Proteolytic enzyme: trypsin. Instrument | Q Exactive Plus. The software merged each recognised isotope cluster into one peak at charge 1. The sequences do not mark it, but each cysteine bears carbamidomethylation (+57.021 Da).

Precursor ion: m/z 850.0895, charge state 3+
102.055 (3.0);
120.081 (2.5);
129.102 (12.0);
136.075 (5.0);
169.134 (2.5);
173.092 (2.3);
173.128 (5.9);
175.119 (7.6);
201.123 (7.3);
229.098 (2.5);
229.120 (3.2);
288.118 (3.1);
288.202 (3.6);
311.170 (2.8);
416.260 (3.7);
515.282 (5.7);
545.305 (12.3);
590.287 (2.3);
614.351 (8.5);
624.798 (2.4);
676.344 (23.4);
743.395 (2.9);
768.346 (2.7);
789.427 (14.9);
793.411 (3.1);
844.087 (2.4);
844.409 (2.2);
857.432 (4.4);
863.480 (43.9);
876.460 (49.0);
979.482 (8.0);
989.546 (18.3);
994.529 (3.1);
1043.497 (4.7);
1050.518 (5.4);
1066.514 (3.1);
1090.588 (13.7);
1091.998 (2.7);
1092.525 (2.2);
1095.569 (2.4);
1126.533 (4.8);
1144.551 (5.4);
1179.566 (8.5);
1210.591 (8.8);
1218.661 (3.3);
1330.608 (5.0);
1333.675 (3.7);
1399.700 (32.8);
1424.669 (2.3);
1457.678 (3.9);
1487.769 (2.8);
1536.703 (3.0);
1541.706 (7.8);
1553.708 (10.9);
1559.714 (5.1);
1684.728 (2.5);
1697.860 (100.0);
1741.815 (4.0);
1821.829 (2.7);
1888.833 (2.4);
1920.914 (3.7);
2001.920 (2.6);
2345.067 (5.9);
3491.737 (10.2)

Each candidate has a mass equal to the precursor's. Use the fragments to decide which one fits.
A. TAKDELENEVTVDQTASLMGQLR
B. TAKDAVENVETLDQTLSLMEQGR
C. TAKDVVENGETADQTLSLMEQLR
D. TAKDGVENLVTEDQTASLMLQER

Choose C, TAKDVVENGETADQTLSLMEQLR. The b and y ion matches total 4 for A, 2 for B, 20 for C and 6 for D.

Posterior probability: 99%
Peaks accounted for: 876.460 -> y7, 676.344 -> y5, 989.546 -> y8, 789.427 -> y6, 1090.588 -> y9, 545.305 -> y4, 614.351 -> b6, 1541.706 -> b15-H2O, 175.119 -> y1, 201.123 -> int(LS), 173.128 -> int(LS-CO), 515.282 -> b5, 1144.551 -> b11, 1559.714 -> b15, 1330.608 -> b13, 1126.533 -> b11-H2O, 1043.497 -> b10, 857.432 -> b8, 1741.815 -> b17-H2O, 416.260 -> y3, 1333.675 -> y11, 288.202 -> y2, 1218.661 -> y10, 229.120 -> int(VE), 288.118 -> int(GET), 102.055 -> immonium E, 743.395 -> b7, 844.087 -> precursor-H2O 3+, 173.092 -> b2, 844.409 -> precursor-NH3 3+